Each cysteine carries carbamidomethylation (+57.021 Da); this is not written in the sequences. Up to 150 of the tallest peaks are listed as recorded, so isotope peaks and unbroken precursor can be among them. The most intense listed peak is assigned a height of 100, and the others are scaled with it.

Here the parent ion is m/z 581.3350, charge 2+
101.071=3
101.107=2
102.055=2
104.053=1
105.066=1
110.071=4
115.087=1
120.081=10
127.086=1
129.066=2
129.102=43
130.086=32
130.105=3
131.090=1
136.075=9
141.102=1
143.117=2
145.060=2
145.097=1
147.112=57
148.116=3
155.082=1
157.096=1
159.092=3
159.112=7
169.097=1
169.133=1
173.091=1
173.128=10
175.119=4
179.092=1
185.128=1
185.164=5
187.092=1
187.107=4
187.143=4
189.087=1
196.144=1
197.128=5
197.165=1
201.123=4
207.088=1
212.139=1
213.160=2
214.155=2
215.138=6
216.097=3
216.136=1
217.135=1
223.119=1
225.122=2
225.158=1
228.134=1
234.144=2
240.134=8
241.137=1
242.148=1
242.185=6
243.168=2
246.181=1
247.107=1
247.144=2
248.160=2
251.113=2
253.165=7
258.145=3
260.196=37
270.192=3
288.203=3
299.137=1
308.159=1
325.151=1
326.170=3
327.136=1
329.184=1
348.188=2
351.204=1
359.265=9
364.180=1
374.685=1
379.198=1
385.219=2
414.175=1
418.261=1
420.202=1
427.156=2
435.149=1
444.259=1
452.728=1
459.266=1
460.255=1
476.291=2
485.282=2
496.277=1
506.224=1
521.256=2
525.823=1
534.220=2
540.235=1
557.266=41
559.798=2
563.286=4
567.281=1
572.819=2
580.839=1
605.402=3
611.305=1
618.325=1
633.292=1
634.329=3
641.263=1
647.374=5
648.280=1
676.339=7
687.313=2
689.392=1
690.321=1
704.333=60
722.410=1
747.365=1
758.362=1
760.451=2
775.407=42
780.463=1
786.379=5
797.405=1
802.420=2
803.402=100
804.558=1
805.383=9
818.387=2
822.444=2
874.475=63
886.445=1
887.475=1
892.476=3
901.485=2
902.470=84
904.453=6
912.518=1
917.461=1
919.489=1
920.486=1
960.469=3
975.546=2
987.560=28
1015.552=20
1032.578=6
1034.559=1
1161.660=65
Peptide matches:
1) IRDGDFVVLK: confident, 99%
Elemental formula: C53H88N14O15
Calculated monoisotopic mass: 1160.6554 Da
Explained intensity: 78%
From protein: tRNA (adenine(58)-N(1))-methyltransferase non-catalytic subunit TRM6 (TRMT6, Q9UJA5)
Location: 20-29
Species: Homo sapiens
Precursor neutral mass: 1160.655 Da
Order not shown by the fragments: I1-R2, G4-D5
Peak annotations: imm(K) 101.107 | imm(F) 120.081 | y1-H2O+ 129.102 | y1-NH3+ 130.086 | y1-H2O+ M+1 130.105 | y1-NH3+ M+1 131.090 | y1+ 147.112 | y1+ M+1 148.116 | internal VL-CO 185.164 | internal VL 213.160 | y2-H2O+ 242.185 | y2-NH3+ 243.168 | internal FV 247.144 | b2-NH3+ 253.165 | y2+ 260.196 | b2+ 270.192 | y3+ 359.265 | b3+ 385.219 | internal DGDF 435.149 | b5-NH3+ 540.235 | b5+ 557.266 | p-NH3++ 572.819 | y5+ 605.402 | a6+ 676.339 | b6-NH3+ 687.313 | b6+ 704.333 | a7+ 775.407 | b7-NH3+ 786.379 | b7+ 803.402 | a8+ 874.475 | y8+ 892.476 | b8+ 902.470 | a9+ 987.560 | b9+ 1015.552 | p+ 1161.660

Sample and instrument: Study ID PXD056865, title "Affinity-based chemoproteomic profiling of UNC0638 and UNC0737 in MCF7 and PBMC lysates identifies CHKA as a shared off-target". Species of origin: Homo sapiens. Affinity-based chemoproteomics was used to find protein targets of the G9a/GLP inhibitor UNC0638 and its inactive control UNC0737. A biotinylated UNC0638 analogue on streptavidin beads enriched binders from MCF7 or PBMC lysates pre-incubated with DMSO, UNC0638 or UNC0737 as competitors. Sample conditions: strain: peripheral blood mononuclear cells; material: whole cell lysate; extract: affinity pull-down on immobilised UNC0965 (biotinylated UNC0638). Proteins were subjected to digestion with trypsin. The mass spectrometer used for acquisition was Q Exactive. These are deconvoluted peaks, so an ion of higher charge, the precursor included, can appear at its 1+ m/z.